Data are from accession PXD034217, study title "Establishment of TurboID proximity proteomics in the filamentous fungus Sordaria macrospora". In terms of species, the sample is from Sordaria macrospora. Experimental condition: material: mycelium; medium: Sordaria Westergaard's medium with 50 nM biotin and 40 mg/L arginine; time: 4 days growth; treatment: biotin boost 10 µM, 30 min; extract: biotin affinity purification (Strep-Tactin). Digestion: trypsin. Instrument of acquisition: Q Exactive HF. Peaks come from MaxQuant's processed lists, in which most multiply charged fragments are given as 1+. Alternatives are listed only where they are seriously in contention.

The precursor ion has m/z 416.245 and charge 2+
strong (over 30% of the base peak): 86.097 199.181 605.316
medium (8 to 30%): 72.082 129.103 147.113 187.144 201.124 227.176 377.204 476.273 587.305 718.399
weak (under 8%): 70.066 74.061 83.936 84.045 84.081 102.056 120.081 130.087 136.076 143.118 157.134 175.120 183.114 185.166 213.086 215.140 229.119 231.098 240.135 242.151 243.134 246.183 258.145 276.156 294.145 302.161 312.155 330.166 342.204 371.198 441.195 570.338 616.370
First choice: LLEVTEK
Conf.: 99%
Mods: none | Formula: C37H66N8O13 | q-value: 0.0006 | Protein: CAP20 protein (SMACR_08248, A0A8S8ZSI2) | Residues: 52-58 | Protein's organism: Sordaria macrospora | Observed mass: 830.475 Da | Order not fixed by the main ion series: none
What each peak is: y1 147.113, y2 276.156, y3 377.204, y4 476.273, y5 605.316, y6 718.399, b2 227.176, y1-H2O 129.103, y1-NH3 130.087, y2-H2O 258.145, y5-H2O 587.305, a2 199.181, internal-VT-H2O 183.114, internal-VT 201.124, internal-TE-H2O 213.086, internal-LE-CO 215.140, internal-EV 229.119, internal-TE 231.098, internal-LE 243.134, internal-EVT-H2O 312.155, internal-EVT 330.166, internal-LEV 342.204, V immonium 72.082, T immonium 74.061, E-H2O immonium 84.045, K-NH3 immonium 84.081, L/I immonium 86.097, E immonium 102.056